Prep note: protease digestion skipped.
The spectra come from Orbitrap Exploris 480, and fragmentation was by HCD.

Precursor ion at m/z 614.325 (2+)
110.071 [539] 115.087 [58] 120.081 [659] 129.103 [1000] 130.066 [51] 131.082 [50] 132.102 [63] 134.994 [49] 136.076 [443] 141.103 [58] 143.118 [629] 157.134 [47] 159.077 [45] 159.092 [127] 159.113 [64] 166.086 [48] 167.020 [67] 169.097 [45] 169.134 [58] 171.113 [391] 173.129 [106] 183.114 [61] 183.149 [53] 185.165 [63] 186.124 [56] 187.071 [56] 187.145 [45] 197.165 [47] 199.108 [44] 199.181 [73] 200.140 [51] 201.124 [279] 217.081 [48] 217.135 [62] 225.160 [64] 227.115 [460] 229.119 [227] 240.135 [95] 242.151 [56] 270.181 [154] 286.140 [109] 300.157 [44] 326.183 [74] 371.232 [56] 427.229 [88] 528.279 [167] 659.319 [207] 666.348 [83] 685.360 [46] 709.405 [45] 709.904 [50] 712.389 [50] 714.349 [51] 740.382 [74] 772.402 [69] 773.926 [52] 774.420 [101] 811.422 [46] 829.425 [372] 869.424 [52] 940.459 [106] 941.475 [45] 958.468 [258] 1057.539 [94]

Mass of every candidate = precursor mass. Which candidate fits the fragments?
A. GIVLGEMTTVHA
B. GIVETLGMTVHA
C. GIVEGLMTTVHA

C. A count of matched b and y ions gives 9 for A, 8 for B and 11 for C.

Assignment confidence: 0.99
Interpreted peaks: immonium H 110.071, a2 143.118, EG-CO internal 159.077, b2 171.113, TV-CO internal 173.129, TV-H2O internal 183.114, EG internal 187.071, TV internal 201.124, y2 227.115, VE internal 229.119, b3 270.181, VEG internal 286.140, EGL internal 300.157, y3 326.183, y4 427.229, y5 528.279, y6 659.319, y7 772.402, y8 829.425, y9-H2O 940.459, y9 958.468, y10 1057.539